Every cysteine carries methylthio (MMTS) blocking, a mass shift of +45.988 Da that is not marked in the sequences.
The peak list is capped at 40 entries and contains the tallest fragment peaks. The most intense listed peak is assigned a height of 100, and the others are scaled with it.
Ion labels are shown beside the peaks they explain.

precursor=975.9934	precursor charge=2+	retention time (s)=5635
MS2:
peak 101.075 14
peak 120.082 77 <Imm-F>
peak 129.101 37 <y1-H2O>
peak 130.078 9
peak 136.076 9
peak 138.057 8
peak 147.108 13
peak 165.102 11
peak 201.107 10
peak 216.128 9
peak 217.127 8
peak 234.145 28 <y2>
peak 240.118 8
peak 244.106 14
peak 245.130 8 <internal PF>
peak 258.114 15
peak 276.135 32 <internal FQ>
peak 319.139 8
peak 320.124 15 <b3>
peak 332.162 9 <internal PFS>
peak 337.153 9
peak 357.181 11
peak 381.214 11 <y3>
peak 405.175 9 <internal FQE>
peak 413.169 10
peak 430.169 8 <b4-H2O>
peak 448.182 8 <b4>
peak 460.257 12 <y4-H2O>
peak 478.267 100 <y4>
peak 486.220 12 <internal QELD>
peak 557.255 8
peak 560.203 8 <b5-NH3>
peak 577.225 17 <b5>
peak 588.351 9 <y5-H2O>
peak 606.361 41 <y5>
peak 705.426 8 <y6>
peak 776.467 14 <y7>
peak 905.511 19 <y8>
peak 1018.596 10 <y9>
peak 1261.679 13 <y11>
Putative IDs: {"GDFQELDQIEAVKPFSK": 0.99}
Modified residues: none; Monoisotopic mass: 1949.9735 Da; Precursor mass error: -0.6 ppm; Bond coverage: 12 of 16; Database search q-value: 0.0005; Observed mass: 1949.972 Da; Order not fixed by the main ion series: G1-F3, D7-Q8, S16-K17

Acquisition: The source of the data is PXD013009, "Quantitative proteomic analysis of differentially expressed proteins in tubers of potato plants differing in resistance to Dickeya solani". In terms of species, the sample is from Solanum tuberosum. The study compares tuber proteomes of potato cultivars and diploid Solanum hybrid clones that are highly resistant or susceptible to the soft-rot bacterium Dickeya solani. Tubers were wounded and inoculated with bacteria, mock-inoculated with water, or left intact, and sampled 8 hours later for label-free proteomics. Conditions of this sample: material: tuber tissue. Proteolysis was carried out with trypsin. The mass spectrometer was Q Exactive.